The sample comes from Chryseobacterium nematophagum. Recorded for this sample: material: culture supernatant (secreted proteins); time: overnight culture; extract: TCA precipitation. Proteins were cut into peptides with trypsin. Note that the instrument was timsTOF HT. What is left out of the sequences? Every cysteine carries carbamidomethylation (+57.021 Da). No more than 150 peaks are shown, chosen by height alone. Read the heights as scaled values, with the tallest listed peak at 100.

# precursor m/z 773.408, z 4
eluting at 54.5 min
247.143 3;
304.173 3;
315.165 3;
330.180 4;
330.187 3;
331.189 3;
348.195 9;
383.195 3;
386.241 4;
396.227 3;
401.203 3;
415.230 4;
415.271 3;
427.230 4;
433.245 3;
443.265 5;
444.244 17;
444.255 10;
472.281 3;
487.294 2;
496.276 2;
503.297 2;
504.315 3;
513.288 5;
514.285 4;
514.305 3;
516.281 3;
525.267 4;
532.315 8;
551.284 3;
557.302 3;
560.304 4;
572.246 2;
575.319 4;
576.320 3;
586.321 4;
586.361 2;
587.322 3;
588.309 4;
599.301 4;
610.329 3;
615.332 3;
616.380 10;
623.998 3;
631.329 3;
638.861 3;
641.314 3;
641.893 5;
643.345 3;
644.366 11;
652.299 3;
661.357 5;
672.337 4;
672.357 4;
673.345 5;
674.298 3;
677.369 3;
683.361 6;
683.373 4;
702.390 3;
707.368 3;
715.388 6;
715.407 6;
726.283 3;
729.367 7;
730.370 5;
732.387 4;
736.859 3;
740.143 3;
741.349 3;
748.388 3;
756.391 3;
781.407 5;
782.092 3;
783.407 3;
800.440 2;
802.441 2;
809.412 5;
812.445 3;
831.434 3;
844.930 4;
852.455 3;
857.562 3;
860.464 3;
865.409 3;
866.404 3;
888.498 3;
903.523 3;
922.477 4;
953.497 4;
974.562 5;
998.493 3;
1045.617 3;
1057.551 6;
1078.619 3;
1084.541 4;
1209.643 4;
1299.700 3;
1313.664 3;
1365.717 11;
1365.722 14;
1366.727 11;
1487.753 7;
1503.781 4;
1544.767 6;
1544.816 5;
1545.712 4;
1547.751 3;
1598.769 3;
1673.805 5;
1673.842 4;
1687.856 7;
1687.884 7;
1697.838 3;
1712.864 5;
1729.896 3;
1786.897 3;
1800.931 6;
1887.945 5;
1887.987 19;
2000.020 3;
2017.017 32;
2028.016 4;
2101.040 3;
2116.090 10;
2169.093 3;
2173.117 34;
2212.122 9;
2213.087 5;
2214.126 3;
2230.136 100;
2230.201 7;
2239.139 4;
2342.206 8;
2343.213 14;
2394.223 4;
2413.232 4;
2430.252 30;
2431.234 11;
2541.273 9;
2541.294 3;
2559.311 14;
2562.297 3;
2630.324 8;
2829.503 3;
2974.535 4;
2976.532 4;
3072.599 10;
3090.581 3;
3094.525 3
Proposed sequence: VFTLAESLGGVESLANHPALMTHASIPAEK, probability 0.99
Formula: C137H220N36O43S; Cleavages seen: 20 of 29; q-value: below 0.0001; Measured neutral mass: 3089.603 Da; Order not fixed by the main ion series: V1-F2, A15-H17, P18-L20, S25-I26, P27-K30
Peak labels: 247.143 b2+, 315.165 internal SLGG, 330.180 b3-H2O+, 348.195 b3+, 401.203 internal LAES, 433.245 internal FTLA, 443.265 b4-H2O+, 444.244 y4+, 504.315 a5+, 514.305 b5-H2O+, 532.315 b5+, 643.345 b6-H2O+, 644.366 y6+, 661.357 b6+, 683.361 y13++, 715.407 y7+, 748.388 b7+, 852.455 y8+, 953.497 y9+, 1084.541 y10+, 1365.722 y13+, 1366.727 y13+ isotope, 1487.753 y29-NH3++, 1687.856 y16+, 1800.931 y17+, 1887.987 y18+, 2000.020 y19-NH3+, 2017.017 y19+, 2116.090 y20+, 2173.117 y21+, 2212.122 y22-H2O+, 2213.087 y22-NH3+, 2230.136 y22+, 2239.139 b22+, 2343.213 y23+, 2413.232 y24-NH3+, 2430.252 y24+, 2541.273 y25-H2O+, 2559.311 y25+, 2630.324 y26+, 2974.535 y29-NH3+, 3090.581 precursor+